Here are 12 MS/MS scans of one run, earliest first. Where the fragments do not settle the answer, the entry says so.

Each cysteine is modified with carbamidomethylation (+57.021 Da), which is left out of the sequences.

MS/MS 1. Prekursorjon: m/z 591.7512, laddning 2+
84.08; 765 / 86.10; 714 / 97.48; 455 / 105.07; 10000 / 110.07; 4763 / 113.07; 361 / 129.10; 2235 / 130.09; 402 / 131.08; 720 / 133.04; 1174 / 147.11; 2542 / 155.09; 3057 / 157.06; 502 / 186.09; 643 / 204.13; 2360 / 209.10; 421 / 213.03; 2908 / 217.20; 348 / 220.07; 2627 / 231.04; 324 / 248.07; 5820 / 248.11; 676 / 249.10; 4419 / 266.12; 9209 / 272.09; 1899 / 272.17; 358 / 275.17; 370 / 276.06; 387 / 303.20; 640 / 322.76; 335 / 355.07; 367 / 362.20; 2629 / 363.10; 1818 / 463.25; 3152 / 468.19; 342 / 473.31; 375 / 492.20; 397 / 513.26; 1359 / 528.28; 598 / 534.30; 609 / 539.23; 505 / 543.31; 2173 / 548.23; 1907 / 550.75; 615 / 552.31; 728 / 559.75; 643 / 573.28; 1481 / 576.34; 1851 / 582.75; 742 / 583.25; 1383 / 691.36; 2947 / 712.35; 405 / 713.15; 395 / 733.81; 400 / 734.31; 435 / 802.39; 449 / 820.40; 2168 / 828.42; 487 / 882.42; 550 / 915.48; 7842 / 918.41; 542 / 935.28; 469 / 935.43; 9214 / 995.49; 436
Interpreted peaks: 84.08 (imm K-NH3) | 86.10 (imm L/I) | 129.10 (y1-H2O) | 130.09 (y1-NH3) | 133.04 (imm C(cam)) | 147.11 (y1) | 220.07 (a2) | 248.07 (b2) | 275.17 (y2) | 362.20 (y3) | 363.10 (b3) | 463.25 (y4) | 539.23 (y9-H2O^2) | 548.23 (y9^2) | 576.34 (y5) | 582.75 (p-H2O^2) | 691.36 (y6) | 802.39 (y7-H2O) | 820.40 (y7) | 918.41 (y8-NH3) | 935.43 (y8)
Peptide: SCDEDLTSQK - 0.99
Theoretical neutral mass: 1181.4870 Da | Share of listed intensity explained: 40%

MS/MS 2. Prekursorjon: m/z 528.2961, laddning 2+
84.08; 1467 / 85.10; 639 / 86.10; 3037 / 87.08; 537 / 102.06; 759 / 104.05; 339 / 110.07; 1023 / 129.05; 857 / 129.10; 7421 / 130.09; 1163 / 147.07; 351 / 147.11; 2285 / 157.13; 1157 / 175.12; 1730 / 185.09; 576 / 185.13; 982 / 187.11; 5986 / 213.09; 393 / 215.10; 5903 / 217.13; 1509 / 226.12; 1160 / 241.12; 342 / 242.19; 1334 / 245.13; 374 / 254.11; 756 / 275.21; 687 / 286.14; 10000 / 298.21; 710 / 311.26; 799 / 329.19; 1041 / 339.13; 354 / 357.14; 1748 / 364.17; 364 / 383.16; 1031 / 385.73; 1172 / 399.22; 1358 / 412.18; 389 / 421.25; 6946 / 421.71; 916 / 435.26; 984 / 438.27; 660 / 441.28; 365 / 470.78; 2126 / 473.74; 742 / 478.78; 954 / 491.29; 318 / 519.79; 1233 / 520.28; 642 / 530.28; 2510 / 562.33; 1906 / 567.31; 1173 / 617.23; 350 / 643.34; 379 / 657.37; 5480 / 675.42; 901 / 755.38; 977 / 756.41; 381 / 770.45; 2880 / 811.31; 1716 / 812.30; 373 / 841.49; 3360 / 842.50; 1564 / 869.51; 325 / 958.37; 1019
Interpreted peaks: 84.08 (imm K-NH3) | 86.10 (imm L/I) | 102.06 (imm E) | 157.13 (AL-CO internal) | 175.12 (y1) | 185.13 (AL internal) | 187.11 (a2) | 215.10 (b2) | 226.12 (PQ internal) | 242.19 (LK internal) | 286.14 (b3) | 329.19 (y5^2) | 385.73 (y6^2) | 399.22 (b4) | 421.25 (y7^2) | 470.78 (y8^2) | 657.37 (y5) | 770.45 (y6) | 841.49 (y7)
Peptide: DVALKPQER - 0.98
Theoretical neutral mass: 1054.5771 Da | Share of listed intensity explained: 56%

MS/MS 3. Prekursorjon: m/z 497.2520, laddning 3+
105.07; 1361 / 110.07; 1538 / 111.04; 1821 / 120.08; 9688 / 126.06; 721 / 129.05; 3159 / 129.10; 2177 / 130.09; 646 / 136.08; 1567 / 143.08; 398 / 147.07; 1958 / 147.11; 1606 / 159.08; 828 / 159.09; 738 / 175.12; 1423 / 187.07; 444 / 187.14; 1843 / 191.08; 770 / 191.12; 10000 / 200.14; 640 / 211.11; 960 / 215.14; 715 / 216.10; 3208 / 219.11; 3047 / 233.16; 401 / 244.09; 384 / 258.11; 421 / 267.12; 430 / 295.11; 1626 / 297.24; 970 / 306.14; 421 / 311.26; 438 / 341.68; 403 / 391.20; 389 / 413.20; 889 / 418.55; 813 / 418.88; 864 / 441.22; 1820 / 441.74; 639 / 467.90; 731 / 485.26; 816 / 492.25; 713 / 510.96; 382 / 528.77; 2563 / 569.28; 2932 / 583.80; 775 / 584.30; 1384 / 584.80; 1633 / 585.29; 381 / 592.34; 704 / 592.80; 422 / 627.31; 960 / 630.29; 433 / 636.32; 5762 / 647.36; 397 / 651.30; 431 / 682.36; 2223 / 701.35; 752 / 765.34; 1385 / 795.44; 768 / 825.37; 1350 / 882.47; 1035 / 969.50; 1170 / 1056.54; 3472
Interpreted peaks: 110.07 (imm H) | 120.08 (imm F) | 175.12 (y1) | 191.12 (a2) | 216.10 (SQ internal) | 219.11 (b2) | 306.14 (b3) | 341.68 (y5^2) | 441.22 (y3) | 441.74 (y7^2) | 485.26 (y8^2) | 528.77 (y9^2) | 569.28 (y4) | 583.80 (y10-H2O^2) | 584.30 (y10-NH3^2) | 584.80 (b11-H2O^2) | 585.29 (b11-NH3^2) | 592.80 (y10^2) | 627.31 (y11-H2O^2) | 636.32 (y11^2) | 682.36 (y5) | 701.35 (y12-NH3^2) | 795.44 (y6) | 882.47 (y7) | 969.50 (y8) | 1056.54 (y9)
Peptide: AFSQSSSLIQHER - 0.85
Theoretical neutral mass: 1488.7321 Da | Share of listed intensity explained: 62%

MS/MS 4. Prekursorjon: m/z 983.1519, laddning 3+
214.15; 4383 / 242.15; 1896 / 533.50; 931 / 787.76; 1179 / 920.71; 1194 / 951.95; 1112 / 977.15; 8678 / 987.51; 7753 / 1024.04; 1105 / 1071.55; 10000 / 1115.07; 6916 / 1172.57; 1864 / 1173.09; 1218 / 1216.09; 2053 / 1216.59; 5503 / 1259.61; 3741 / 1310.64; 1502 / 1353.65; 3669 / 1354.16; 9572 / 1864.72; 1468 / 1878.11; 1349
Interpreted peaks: 214.15 (a2) | 242.15 (b2) | 977.15 (p-H2O^3) | 987.51 (y19^2) | 1071.55 (y21^2) | 1115.07 (y22^2) | 1172.57 (y23^2) | 1216.09 (y24^2) | 1216.59 (y24^2 iso1) | 1259.61 (y25^2) | 1353.65 (y27^2) | 1354.16 (y27^2 iso1)
Peptide: QLSTSSDSPAPASSSSQVTASTSQQPVRR - 0.90
Theoretical neutral mass: 2946.4279 Da | Share of listed intensity explained: 86%

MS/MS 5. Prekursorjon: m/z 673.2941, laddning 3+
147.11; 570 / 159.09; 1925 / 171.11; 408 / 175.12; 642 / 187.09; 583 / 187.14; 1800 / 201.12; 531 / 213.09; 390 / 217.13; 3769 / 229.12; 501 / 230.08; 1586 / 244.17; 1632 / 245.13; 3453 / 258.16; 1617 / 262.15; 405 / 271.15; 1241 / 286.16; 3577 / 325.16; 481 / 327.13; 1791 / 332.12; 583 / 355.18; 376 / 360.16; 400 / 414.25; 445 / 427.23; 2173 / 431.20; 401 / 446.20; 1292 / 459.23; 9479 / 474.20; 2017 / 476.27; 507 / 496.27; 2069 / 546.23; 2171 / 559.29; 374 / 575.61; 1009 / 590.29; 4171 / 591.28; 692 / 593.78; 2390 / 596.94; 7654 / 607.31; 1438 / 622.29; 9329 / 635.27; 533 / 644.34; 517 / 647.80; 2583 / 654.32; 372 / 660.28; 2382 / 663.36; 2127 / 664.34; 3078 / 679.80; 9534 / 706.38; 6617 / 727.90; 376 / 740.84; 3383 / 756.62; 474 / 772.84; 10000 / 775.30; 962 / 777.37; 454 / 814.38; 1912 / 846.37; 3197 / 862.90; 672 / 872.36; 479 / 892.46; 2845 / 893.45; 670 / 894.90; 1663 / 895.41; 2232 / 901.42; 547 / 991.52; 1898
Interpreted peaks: 159.09 (imm W) | 175.12 (y1) | 213.09 (DP internal) | 217.13 (PF-CO internal) | 230.08 (b3) | 245.13 (PF internal) | 271.15 (RGG internal) | 327.13 (b4) | 360.16 (DPF internal) | 427.23 (y8-CH4SO^2) | 446.20 (a5) | 459.23 (y8^2) | 474.20 (b5) | 546.23 (DPFW internal) | 590.29 (y12-CH4SO^2) | 593.78 (y11^2) | 596.94 (y16^3) | 622.29 (y12^2) | 635.27 (y17^3) | 647.80 (y13-CH4SO^2) | 660.28 (b6) | 679.80 (y13^2) | 740.84 (y14-CH4SO^2) | 772.84 (y14^2) | 775.30 (b7) | 814.38 (y15-CH4SO^2) | 846.37 (y15^2) | 862.90 (y16-CH4SO^2) | 894.90 (y16^2) | 895.41 (y16^2 iso1)
Peptide: GGDPFWDGPGDPM[Oxidation]RGGPMR - 0.55; GGDPFWDGPGDPMRGGPM[Oxidation]R - 0.35
Positional isomers that this scan does not fully resolve.

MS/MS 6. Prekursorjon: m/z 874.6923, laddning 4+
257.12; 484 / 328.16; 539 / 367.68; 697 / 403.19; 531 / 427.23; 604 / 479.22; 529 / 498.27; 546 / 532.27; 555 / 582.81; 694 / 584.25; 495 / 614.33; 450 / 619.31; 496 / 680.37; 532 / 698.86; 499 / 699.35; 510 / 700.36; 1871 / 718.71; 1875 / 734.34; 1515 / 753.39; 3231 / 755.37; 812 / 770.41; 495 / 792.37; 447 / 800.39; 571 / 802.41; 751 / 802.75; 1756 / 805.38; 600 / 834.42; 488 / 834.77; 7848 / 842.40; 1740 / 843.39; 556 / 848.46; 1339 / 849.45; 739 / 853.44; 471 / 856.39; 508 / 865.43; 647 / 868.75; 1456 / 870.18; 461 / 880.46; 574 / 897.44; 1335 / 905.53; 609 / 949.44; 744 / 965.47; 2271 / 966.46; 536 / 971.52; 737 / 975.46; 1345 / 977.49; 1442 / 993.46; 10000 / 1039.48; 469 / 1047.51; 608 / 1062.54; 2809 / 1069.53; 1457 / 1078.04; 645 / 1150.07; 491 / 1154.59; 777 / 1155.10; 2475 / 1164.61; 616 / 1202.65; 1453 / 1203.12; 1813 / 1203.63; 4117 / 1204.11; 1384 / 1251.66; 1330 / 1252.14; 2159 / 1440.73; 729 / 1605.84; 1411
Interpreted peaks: 367.68 (b8^2) | 403.19 (b9^2) | 718.71 (y20^3) | 734.34 (b8) | 802.41 (y23^3) | 802.75 (y23^3 iso1) | 805.38 (b9) | 834.77 (y24^3) | 870.18 (p-NH3^4) | 897.44 (y26^3) | 965.47 (y8) | 975.46 (b11-H2O) | 993.46 (b11) | 1062.54 (y9) | 1154.59 (y22^2) | 1155.10 (y22^2 iso1) | 1203.12 (y23^2) | 1203.63 (y23^2 iso1) | 1251.66 (y24^2) | 1605.84 (y14)
Peptide: RSSSSSAAASTPPPGPPAPADPLGYLPLHGGYQYK at M+1 - 0.90
Theoretical neutral mass: 3493.7266 Da | Share of listed intensity explained: 55%

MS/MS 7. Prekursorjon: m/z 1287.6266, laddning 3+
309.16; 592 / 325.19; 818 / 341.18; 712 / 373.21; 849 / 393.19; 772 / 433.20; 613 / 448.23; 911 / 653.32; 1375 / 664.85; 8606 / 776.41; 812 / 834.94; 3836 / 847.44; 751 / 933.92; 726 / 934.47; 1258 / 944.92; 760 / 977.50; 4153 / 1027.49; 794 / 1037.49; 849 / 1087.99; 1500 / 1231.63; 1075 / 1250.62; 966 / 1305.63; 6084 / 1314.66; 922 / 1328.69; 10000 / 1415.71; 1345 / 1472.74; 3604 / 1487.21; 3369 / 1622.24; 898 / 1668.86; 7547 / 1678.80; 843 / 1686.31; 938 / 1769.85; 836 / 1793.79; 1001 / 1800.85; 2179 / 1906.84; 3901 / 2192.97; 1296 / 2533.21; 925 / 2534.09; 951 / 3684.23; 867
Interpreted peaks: 325.19 (b4-H2O) | 341.18 (PVGS internal) | 448.23 (y3) | 664.85 (y13^2) | 776.41 (y7) | 834.94 (y17^2) | 847.44 (y8) | 934.47 (y9) | 944.92 (b18-H2O^2) | 977.50 (y20^2) | 1037.49 (b10-H2O) | 1087.99 (b21-NH3^2) | 1231.63 (y12) | 1328.69 (y13) | 1415.71 (y14) | 1472.74 (y15) | 1668.86 (y17) | 1906.84 (b18)
Peptide: ALASIYSPDHTNNSFSSNPSTPVGSPPSLSAGTAVWSR at M+1 - 0.85
Theoretical neutral mass: 3858.8449 Da | Share of listed intensity explained: 65%

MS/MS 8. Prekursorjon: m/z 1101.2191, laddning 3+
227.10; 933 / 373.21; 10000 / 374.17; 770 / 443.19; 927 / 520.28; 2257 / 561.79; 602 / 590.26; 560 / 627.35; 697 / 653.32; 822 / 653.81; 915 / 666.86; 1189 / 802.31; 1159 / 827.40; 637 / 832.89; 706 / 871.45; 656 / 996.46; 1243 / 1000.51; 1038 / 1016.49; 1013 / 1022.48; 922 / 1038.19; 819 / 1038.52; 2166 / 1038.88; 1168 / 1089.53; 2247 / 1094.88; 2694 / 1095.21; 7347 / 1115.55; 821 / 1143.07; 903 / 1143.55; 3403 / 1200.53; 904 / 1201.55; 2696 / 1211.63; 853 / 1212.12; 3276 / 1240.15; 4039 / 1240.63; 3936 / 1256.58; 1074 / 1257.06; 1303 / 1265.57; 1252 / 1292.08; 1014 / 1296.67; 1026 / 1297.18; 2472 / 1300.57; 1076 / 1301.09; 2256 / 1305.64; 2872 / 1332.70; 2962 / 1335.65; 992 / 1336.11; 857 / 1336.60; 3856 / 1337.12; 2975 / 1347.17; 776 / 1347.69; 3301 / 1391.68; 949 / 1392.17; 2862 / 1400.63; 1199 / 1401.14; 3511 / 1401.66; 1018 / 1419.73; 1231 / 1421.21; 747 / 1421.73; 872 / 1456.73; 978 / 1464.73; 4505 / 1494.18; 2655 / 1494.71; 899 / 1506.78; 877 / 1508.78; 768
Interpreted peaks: 227.10 (PE internal) | 373.21 (y3) | 374.17 (b4) | 443.19 (b5-H2O) | 520.28 (y4) | 561.79 (y9^2) | 590.26 (b6-H2O) | 666.86 (y11^2) | 832.89 (b16-H2O^2) | 1000.51 (y27^3) | 1016.49 (b10) | 1038.52 (y28^3) | 1095.21 (p-H2O^3) | 1212.12 (y21^2) | 1240.63 (y22^2) | 1297.18 (y23^2) | 1332.70 (y11) | 1347.69 (y24^2) | 1391.68 (b26^2) | 1419.73 (y12) | 1421.21 (y25^2) | 1456.73 (b27-NH3^2) | 1464.73 (y26^2) | 1506.78 (y13)
Peptide: STNASFTLGHGFQ[Deamidated]FVSLSSPLHNHTLFPEK - 0.90
Theoretical neutral mass: 3300.6204 Da | Share of listed intensity explained: 47%

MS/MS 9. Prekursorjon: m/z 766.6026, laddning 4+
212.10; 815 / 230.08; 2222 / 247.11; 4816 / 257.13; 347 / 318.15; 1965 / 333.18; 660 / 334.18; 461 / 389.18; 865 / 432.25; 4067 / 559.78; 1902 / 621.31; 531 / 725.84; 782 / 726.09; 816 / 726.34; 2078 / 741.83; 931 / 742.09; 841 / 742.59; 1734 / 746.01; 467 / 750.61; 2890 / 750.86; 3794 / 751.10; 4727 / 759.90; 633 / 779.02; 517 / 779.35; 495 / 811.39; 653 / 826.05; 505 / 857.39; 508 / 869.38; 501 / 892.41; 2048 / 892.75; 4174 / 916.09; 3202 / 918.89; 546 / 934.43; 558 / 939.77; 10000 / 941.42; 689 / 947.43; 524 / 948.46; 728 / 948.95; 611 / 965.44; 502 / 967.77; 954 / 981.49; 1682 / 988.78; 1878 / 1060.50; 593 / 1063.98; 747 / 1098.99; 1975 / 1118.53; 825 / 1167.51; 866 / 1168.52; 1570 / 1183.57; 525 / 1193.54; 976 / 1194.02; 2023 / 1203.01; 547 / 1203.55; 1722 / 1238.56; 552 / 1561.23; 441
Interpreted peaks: 247.11 (b2) | 318.15 (b3) | 333.18 (y3) | 334.18 (GIY internal) | 389.18 (b4) | 432.25 (y4) | 559.78 (y10^2) | 741.83 (y27^4) | 742.09 (y27^4 iso1) | 750.61 (p-CH4SO^4) | 750.86 (p-CH4SO^4 iso1) | 751.10 (p-CH4SO^4 iso2) | 811.39 (y7) | 826.05 (y22^3) | 892.41 (y24^3) | 892.75 (y24^3 iso1) | 916.09 (y25^3) | 939.77 (y26^3) | 948.46 (y16^2) | 981.49 (y9) | 988.78 (y27^3) | 1098.99 (y19^2) | 1167.51 (y20^2) | 1168.52 (b12) | 1194.02 (y21-H2O^2) | 1238.56 (y22^2)
Peptide: VM[Oxidation]AAAQAAHADDFIQEMEHGIYTDVGEK - 0.90
Theoretical neutral mass: 3062.3750 Da | Share of listed intensity explained: 72%

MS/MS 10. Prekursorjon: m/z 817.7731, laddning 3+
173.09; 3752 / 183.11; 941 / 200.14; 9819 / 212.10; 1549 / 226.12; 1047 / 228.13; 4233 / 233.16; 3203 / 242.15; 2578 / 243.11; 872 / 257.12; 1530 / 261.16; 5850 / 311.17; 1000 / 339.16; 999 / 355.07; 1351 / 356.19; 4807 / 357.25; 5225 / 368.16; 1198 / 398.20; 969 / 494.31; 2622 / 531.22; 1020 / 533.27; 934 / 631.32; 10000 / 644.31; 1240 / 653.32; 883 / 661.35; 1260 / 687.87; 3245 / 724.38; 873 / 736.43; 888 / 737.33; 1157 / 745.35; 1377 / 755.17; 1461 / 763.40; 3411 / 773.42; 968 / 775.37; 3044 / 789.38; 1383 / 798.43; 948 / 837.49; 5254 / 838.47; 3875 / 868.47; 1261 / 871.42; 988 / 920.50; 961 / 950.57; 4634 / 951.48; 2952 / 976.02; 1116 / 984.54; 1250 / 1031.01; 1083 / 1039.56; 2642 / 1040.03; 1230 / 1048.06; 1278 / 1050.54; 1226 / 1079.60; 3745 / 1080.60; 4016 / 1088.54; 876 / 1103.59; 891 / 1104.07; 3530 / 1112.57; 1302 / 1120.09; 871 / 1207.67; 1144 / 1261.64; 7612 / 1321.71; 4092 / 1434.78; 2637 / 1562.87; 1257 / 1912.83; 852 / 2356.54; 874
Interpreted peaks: 200.14 (a2) | 228.13 (b2) | 242.15 (LQ internal) | 243.11 (NQ internal) | 257.12 (QQ internal) | 339.16 (b3-NH3) | 356.19 (b3) | 357.25 (y3) | 494.31 (y4) | 533.27 (QQYL internal) | 736.43 (y6) | 773.42 (y13-NH3^2) | 775.37 (b6) | 837.49 (y7) | 838.47 (y14^2) | 871.42 (b7-NH3) | 950.57 (y8) | 1039.56 (y17-NH3^2) | 1048.06 (y17^2) | 1079.60 (y9) | 1080.60 (y9 iso1) | 1103.59 (y18-NH3^2) | 1112.57 (b9-NH3) | 1207.67 (y10) | 1321.71 (y11) | 1434.78 (y12) | 1562.87 (y13)
Peptide: NLQQQYLQINQEITELHPLK at M+1 - 0.90
Theoretical neutral mass: 2449.2965 Da | Share of listed intensity explained: 50%

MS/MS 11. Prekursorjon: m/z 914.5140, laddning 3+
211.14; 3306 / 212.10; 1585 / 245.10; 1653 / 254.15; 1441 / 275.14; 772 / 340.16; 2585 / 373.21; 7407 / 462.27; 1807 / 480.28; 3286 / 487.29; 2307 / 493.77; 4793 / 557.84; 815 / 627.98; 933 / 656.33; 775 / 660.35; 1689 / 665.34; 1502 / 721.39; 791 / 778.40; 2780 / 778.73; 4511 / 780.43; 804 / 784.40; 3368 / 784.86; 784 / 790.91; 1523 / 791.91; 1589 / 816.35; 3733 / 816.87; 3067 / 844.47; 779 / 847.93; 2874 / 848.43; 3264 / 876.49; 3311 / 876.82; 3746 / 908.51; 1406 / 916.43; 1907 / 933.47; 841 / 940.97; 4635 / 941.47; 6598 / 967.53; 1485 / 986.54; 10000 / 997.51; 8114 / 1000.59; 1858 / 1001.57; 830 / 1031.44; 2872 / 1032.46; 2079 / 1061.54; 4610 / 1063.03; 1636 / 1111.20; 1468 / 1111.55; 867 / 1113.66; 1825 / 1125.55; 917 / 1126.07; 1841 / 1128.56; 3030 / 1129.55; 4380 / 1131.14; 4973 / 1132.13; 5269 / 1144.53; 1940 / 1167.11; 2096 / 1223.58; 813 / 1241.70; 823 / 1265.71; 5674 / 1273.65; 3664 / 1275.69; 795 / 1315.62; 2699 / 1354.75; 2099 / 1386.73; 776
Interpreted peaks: 211.14 (b2) | 254.15 (PGV internal) | 373.21 (y4-NH3) | 462.27 (b5-H2O) | 480.28 (b5) | 487.29 (y5) | 493.77 (y10^2) | 721.39 (y7) | 876.49 (y27^3) | 908.51 (p-NH3^3) | 967.53 (y19-NH3^2) | 986.54 (y10) | 1000.59 (b11) | 1113.66 (b12) | 1131.14 (y23^2) | 1265.71 (y26^2) | 1273.65 (y13) | 1386.73 (y14)
Peptide: LPPTAPGVGPLLLQLGTEPPAPHPGVSK at M+1 - 0.85
Theoretical neutral mass: 2739.5323 Da | Share of listed intensity explained: 36%

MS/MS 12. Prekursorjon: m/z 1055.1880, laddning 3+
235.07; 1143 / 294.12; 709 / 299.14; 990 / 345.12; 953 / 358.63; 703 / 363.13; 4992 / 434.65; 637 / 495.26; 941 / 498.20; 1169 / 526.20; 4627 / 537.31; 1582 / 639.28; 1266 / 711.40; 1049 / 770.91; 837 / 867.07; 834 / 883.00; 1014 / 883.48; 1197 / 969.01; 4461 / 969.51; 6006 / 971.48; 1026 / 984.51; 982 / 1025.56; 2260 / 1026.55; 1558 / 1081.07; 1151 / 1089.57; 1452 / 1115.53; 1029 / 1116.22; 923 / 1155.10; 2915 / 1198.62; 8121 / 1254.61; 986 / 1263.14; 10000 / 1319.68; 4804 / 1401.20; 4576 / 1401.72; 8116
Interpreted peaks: 235.07 (b2) | 299.14 (b3-CH4SO) | 345.12 (b3-H2O) | 363.13 (b3) | 495.26 (y4) | 498.20 (a4) | 526.20 (b4) | 639.28 (b5) | 711.40 (y13^2) | 883.00 (y16^2) | 969.01 (y18^2) | 969.51 (y18^2 iso1) | 1025.56 (y19^2) | 1081.07 (y20-NH3^2) | 1089.57 (y20^2) | 1155.10 (y21^2) | 1198.62 (y22^2) | 1254.61 (y23-NH3^2) | 1263.14 (y23^2) | 1319.68 (y24^2) | 1401.20 (y25^2)
Peptide: M[Oxidation]SQYLESMQIGDTIEFRGPSGLLVYQGK - 0.90
Theoretical neutral mass: 3162.5366 Da | Share of listed intensity explained: 76%

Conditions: The specimen is from Homo sapiens. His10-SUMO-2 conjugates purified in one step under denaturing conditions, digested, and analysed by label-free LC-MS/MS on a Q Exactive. Cleavage enzyme: trypsin. Ions fragmented via HCD.